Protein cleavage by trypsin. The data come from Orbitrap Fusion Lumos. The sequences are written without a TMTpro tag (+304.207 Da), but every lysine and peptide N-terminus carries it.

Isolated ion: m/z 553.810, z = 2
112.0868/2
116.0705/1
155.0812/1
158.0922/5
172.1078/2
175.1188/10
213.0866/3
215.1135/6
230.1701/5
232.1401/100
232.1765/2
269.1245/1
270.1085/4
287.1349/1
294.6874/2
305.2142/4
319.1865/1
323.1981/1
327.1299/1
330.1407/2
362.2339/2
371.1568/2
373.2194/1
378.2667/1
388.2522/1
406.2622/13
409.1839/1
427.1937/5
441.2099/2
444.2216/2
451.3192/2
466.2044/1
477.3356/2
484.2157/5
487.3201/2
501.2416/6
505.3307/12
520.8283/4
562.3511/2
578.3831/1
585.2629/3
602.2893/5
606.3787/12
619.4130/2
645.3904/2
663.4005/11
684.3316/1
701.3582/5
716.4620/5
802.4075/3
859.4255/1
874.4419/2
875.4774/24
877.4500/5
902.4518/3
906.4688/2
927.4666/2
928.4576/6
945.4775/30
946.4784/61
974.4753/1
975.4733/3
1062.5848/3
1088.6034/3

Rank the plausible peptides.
{"TVTGPDGR": "99%"}

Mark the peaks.
y2	232.1401
b6	875.4774
b1	406.2622
b3	606.3787
b2	505.3307
b4	663.4005
y1	175.1188
y2-NH3	215.1135
y5	501.2416
y5-NH3	484.2157
y1-NH3	158.0922
y6	602.2893
y7	701.3582
y4-NH3	427.1937
tag ion	305.2142
internal GPD	270.1085
y6-NH3	585.2629
internal PD	213.0866
a2	477.3356
imm R-NH3	112.0868
y4	444.2216
b4-H2O	645.3904
y3-NH3	330.1407
b2-H2O	487.3201
internal TGPD	371.1568
a3	578.3831
y7-NH3	684.3316
internal GPDG	327.1299
a1	378.2667
internal GP	155.0812

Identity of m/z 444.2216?
m/z 444.2216: y4, the last 4 residues (PDGR), charge 1+.

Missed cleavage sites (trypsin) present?
No missed cleavages.

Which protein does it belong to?
Fibrinogen alpha chain (Fga, E9PV24), residues 415 to 422; the same sequence is also encoded elsewhere (other genes: 1).

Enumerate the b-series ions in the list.
b1, b2, b3, b4 and b6.